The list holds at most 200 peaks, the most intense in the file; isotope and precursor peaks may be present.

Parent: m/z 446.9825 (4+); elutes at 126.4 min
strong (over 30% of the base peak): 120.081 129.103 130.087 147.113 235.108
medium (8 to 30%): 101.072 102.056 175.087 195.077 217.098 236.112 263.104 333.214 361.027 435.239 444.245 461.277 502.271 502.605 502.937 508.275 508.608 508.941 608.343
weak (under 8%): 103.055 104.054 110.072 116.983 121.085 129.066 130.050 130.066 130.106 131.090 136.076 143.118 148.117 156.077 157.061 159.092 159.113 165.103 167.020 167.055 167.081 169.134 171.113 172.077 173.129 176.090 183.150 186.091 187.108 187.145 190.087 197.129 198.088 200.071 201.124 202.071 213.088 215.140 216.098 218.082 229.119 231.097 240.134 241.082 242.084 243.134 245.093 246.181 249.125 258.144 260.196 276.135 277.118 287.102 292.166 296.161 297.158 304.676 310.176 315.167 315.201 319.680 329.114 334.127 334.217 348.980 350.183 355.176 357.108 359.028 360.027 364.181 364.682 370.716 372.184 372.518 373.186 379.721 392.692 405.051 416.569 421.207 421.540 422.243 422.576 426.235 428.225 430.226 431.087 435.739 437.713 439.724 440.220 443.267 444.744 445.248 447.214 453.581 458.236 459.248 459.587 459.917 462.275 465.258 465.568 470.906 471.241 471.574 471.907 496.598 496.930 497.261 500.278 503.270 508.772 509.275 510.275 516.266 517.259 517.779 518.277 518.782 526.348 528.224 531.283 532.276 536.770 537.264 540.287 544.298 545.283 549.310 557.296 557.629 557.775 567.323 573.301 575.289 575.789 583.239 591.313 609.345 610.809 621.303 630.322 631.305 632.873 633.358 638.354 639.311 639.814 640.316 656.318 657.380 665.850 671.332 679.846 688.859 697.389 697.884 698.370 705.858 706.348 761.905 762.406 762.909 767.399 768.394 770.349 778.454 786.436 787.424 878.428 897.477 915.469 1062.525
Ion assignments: imm(Q) (101.072); imm(E) (102.056); imm(M) (104.054); imm(F) (120.081); imm(F)+i (121.085); int AG (129.066); y1-18 (129.103); y1-17 (130.087); y1-17+i (131.090); int GI-28 (143.118); y1 (147.113); y1+i (148.117); int SV-28 (159.113); int GI (171.113); int SV (187.108); int QS-18 (198.088); int QS (216.098); a2 (235.108); a2+i (236.112); b2-18 (245.093); y2 (246.181); int FE-28 (249.125); b2 (263.104); int FQ (276.135); int FE (277.118); y5-17^2 (296.161); int QSV-18 (297.158); y5^2 (304.676); int QSV (315.167); y3-18 (315.201); y3 (333.214); y3+i (334.217); y11^3 (422.243); y11^3+i (422.576); y4-18 (443.267); y4-17 (444.245); y4-17+i (445.248); y4 (461.277); y12^3 (465.258); y13^3 (508.275); y13^3+i (508.608); y13^3+2i (508.941); y13^3+3i (509.275); y14^3 (557.296); y14^3+i (557.629); y5-17 (591.313); y5 (608.343); y5+i (609.345); y11^2 (632.873); y12-17^2 (688.859); y12^2 (697.389); y13^2 (761.905); y13^2+i (762.406); y13^2+2i (762.909); y7 (778.454)
Proposed sequence: DFEEMRKAGIFQSVK
Match confidence: very high
Modified residues: none | Elemental formula: C79H125N21O24S | Theoretical neutral mass: 1783.8927 Da | Matched intensity: 53% | Bond coverage: 10 of 14 | Protein's organism: Homo sapiens | Observed mass: 1783.901 Da

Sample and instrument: This sample is of Homo sapiens origin. Cleaved with trypsin. The experiment used HCD for fragmentation.